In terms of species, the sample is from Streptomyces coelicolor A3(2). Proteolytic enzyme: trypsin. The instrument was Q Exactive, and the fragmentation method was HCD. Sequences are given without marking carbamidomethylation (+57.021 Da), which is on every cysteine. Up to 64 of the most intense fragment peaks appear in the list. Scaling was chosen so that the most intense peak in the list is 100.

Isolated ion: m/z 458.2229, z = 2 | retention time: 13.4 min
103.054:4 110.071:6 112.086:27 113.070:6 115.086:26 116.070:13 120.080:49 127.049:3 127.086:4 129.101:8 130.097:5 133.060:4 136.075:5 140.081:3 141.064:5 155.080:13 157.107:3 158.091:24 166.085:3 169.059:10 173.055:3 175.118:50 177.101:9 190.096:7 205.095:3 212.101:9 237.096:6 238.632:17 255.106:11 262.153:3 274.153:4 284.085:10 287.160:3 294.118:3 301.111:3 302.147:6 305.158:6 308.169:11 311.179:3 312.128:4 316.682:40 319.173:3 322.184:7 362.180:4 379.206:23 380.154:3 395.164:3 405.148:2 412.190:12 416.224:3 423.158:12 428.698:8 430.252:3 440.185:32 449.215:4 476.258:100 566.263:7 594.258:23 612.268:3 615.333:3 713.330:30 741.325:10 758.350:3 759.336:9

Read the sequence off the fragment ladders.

Neutral mass 914.431 Da (precursor m/z 458.2229, 2+).

y-ion ladder, read starting at the C-terminus, from H2O plus a proton (19.018):
y1 175.118: +156.100 = R
y2 322.184: +147.066 = F
y3 379.206: +57.022 = G
y4 476.258: +97.052 = P
Delta mass, final y ion to intact peptide (MH+): 439.18 = a stretch that the mass alone does not identify

The b ladder begins at 1.007 (a proton) and is read from the N-terminus:
b(n) 169.059: +168.052 = a stretch that the mass alone does not identify
b(n) 284.085: +115.026 = D
b(n) 440.185: +156.100 = R
b(n) 594.258: +154.073 = a mass that would fit G + P
b(n) 741.325: +147.067 = F
Taking water and the last b ion from MH+ leaves 156.10 = R

Together the steps give [168.052]DRPGFR, with each open stretch written as its mass.

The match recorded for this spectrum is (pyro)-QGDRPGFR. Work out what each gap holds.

(pyro)-QG weighs 168.053, for the gap of 168.052.
The peptide's calculated mass is 914.436 Da.

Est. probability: 99%
Peaks accounted for:
mz,ion
476.258,y4
175.118,y1
120.080,immonium F
316.682,y5 2+
440.185,b4
713.330,a7
112.086,immonium R-NH3
158.091,y1-NH3
379.206,y3
594.258,b6
238.632,y4 2+
155.080,internal-PG
412.190,a4
423.158,b4-NH3
308.169,y5-NH3 2+
741.325,b7
169.059,b2
284.085,b3
177.101,internal-GF-CO
322.184,y2
566.263,a6
305.158,y2-NH3
302.147,internal-PGF
141.064,a2
127.086,internal-PG-CO
362.180,y3-NH3
449.215,parent-H2O 2+
157.107,y1-H2O
615.333,y5-NH3
205.095,internal-GF
173.055,internal-GD
311.179,internal-RPG